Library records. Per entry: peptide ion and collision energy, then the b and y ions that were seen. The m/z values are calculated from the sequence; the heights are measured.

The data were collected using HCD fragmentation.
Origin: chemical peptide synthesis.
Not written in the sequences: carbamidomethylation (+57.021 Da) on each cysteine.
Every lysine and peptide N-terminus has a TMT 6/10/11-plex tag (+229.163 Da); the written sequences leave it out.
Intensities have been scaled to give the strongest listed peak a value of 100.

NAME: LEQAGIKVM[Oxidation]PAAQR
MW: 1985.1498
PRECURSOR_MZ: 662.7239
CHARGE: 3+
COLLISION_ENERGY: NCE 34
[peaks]
175.119: 75 <y(1)>; 343.254: 50 <b(1)>; 472.297: 50 <b(2)>; 542.305: 50 <y(5)>
599.882: 100 <b(7)(2+)>; 649.416: 100 <b(8)(2+)>; 658.390: 50 <y(10)(2+)>; 722.934: 25 <b(9)(2+)>
728.414: 25 <b(5)>

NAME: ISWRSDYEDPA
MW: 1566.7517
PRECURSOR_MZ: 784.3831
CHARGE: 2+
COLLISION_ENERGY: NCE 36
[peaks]
187.108: 16 <y(2)>; 302.135: 2 <y(3)>; 343.254: 6 <b(1)>; 430.286: 3 <b(2)>
487.766: 29 <b(6)(2+)>; 569.298: 2 <b(7)(2+)>; 616.366: 3 <b(3)>; 633.819: 12 <b(8)(2+)>
691.333: 100 <b(9)(2+)>; 739.859: 1 <b(10)(2+)>; 952.401: 1 <y(8)>; 974.526: 2 <b(6)>
1225.512: 6 <y(10)>; 1266.632: 1 <b(8)>; 1381.659: 3 <b(9)>

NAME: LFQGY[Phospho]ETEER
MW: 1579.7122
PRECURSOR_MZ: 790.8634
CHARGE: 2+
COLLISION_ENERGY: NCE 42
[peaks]
175.119: 100 <y(1)>; 304.162: 88 <y(2)>; 343.254: 88 <b(1)>; 433.204: 12 <y(3)>
490.323: 42 <b(2)>; 534.252: 24 <y(4)>; 618.381: 29 <b(3)>; 663.294: 5 <y(5)>
675.403: 36 <b(4)>; 906.324: 2 <y(6)>; 918.432: 11 <b(5)>; 963.346: 7 <y(7)>
1047.475: 7 <b(6)>; 1238.473: 7 <y(9)>; 1277.565: 1 <b(8)>

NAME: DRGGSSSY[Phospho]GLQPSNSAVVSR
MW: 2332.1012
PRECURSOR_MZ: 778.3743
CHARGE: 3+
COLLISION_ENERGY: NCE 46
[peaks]
175.119: 83 <y(1)>; 251.153: 8 <b(2)(2+)>; 262.151: 36 <y(2)>; 279.664: 2 <b(3)(2+)>
308.174: 11 <b(4)(2+)>; 345.197: 33 <b(1)>; 351.690: 13 <b(5)(2+)>; 361.219: 35 <y(3)>
395.206: 22 <b(6)(2+)>; 438.722: 60 <b(7)(2+)>; 460.288: 31 <y(4)>; 501.298: 17 <b(2)>
531.325: 27 <y(5)>; 558.320: 6 <b(3)>; 560.237: 35 <b(8)(2+)>; 588.748: 62 <b(9)(2+)>
615.341: 7 <b(4)>; 618.357: 34 <y(6)>; 645.290: 13 <b(10)(2+)>; 702.373: 6 <b(5)>
709.319: 12 <b(11)(2+)>; 732.400: 27 <y(7)>; 789.405: 8 <b(6)>; 819.432: 56 <y(8)>
876.437: 11 <b(7)>; 916.485: 100 <y(9)>; 1044.543: 7 <y(10)>; 1119.467: 5 <b(8)>
1176.488: 8 <b(9)>; 1214.649: 3 <y(12)>; 1289.573: 3 <b(10)>

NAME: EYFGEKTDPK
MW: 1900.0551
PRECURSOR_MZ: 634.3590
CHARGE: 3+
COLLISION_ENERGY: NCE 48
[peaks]
359.213: 64 <b(1)>; 376.276: 28 <y(1)>; 473.328: 100 <y(2)>; 522.276: 21 <b(2)>
588.355: 1 <y(3)>; 669.345: 8 <b(3)>; 689.403: 1 <y(4)>; 714.874: 3 <b(8)(2+)>
726.366: 6 <b(4)>; 855.409: 7 <b(5)>

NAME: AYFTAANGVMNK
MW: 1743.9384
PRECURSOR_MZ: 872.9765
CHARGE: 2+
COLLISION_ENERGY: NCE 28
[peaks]
301.207: 93 <b(1)>; 376.276: 52 <y(1)>; 464.271: 100 <b(2)>; 490.319: 52 <y(2)>
611.339: 74 <b(3)>; 621.359: 74 <y(3)>; 712.387: 60 <b(4)>; 720.428: 14 <y(4)>
777.449: 45 <y(5)>; 783.424: 55 <b(5)>; 854.461: 55 <b(6)>; 891.492: 62 <y(6)>
962.529: 55 <y(7)>; 968.504: 29 <b(7)>; 1025.525: 14 <b(8)>; 1033.566: 38 <y(8)>
1124.594: 33 <b(9)>; 1134.614: 48 <y(9)>; 1255.634: 14 <b(10)>; 1281.682: 33 <y(10)>
1369.677: 10 <b(11)>; 1444.746: 26 <y(11)>